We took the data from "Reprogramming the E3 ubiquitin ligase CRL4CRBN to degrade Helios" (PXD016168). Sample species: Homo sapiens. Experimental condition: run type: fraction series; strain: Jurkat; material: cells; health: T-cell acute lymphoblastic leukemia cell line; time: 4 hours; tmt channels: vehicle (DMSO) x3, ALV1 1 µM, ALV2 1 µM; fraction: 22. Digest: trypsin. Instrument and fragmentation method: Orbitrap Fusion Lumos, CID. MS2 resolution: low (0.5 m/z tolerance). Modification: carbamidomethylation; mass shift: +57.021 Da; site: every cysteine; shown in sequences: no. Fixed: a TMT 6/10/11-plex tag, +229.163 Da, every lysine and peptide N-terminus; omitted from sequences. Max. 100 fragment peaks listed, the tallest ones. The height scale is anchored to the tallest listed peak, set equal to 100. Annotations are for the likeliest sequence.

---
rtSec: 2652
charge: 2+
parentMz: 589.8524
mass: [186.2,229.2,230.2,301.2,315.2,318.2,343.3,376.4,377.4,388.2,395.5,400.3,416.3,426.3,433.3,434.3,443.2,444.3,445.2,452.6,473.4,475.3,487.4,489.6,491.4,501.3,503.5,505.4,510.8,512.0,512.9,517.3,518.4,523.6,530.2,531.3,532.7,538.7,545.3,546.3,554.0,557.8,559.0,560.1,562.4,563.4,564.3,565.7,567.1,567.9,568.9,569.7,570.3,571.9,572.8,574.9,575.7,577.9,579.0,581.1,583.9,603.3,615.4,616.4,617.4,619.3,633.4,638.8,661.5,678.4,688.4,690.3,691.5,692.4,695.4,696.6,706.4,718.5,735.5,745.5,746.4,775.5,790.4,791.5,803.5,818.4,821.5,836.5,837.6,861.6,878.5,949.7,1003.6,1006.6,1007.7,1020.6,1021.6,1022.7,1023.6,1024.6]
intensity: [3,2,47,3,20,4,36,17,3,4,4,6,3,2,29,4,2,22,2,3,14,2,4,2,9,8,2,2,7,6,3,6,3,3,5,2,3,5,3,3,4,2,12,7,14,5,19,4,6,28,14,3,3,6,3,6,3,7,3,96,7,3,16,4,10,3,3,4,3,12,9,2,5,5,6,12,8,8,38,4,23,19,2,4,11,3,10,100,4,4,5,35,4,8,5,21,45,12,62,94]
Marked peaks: {"376.4": "y1", "433.3": "y2", "564.3": "y3", "678.4": "y4", "735.5": "y5", "836.5": "y6", "343.3": "b1", "444.3": "b2", "501.3": "b3", "615.4": "b4", "746.4": "b5", "803.5": "b6", "426.3": "b2-H2O", "315.2": "a1", "473.4": "a3", "775.5": "a6", "581.1": "parent-H2O^2", "377.4": "y1+i", "434.3": "y2+i", "445.2": "b2+i", "616.4": "b4+i", "837.6": "y6+i"}
Likeliest peptide: LTGNMGK (0.99)
Theoretical neutral mass: 1177.6895 Da
Precursor error: +0.7 ppm
Explained intensity: 42%
Protein match: Zinc finger protein Helios (IKZF2, Q9UKS7)
Residues: 269-275
Measured neutral mass: 1177.690 Da
Order not shown by the fragments: none